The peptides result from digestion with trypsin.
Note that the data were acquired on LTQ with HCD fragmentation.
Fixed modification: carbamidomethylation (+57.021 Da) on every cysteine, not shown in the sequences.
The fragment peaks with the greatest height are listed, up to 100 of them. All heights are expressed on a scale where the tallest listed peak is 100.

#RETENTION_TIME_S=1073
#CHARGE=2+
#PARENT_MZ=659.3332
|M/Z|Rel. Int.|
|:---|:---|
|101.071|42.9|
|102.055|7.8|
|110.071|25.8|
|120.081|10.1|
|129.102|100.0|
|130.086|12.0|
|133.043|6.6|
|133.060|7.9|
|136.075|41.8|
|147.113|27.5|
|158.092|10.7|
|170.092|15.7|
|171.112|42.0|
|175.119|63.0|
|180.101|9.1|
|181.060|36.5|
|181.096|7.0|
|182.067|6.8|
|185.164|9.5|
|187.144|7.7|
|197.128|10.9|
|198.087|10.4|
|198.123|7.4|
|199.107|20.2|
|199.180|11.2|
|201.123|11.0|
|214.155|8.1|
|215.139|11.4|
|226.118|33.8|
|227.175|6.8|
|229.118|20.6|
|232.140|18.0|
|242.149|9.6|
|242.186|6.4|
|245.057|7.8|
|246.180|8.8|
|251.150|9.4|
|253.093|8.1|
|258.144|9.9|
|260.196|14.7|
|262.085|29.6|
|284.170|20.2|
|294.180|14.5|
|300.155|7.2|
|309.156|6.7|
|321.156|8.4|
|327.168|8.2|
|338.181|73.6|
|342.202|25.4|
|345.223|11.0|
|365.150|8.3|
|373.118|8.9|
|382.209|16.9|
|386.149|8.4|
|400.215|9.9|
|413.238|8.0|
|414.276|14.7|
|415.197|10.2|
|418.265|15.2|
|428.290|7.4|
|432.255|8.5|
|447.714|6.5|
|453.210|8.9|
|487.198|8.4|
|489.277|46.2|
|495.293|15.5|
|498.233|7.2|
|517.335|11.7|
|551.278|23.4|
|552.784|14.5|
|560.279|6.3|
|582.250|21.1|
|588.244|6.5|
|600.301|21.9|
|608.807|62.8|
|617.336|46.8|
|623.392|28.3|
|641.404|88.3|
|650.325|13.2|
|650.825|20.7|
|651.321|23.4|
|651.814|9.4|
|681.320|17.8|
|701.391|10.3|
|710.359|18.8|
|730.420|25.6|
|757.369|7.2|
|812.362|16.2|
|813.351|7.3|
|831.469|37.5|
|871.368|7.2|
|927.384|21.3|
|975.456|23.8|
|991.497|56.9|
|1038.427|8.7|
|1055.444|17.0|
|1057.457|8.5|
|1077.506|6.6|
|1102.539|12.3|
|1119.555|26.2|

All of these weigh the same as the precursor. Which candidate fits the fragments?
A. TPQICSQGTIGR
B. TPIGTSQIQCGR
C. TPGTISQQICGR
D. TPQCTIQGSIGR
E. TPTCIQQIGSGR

(D)
Ion types: b and y; matched: 9 for A, 6 for B, 6 for C, 16 for D and 9 for E.

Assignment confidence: 99%
Ions assigned:
175.119	y1
608.807	y11++
991.497	y9
617.336	y6
489.277	y5
101.071	immonium Q
171.112	a2
831.469	y8
1119.555	y10
730.420	y7
651.321	precursor-NH3++ iso1
551.278	y10-H2O++
650.825	precursor-NH3++
199.107	b2
232.140	y2
812.362	b7-NH3
650.325	precursor-H2O++
1102.539	y10-NH3
345.223	y3
158.092	y1-NH3
258.144	int. GSI
432.255	y4
487.198	b4
386.149	int. PQC
327.168	b3
181.096	b2-H2O
309.156	b3-H2O
133.043	immonium C(cam)
588.244	b5
560.279	y10++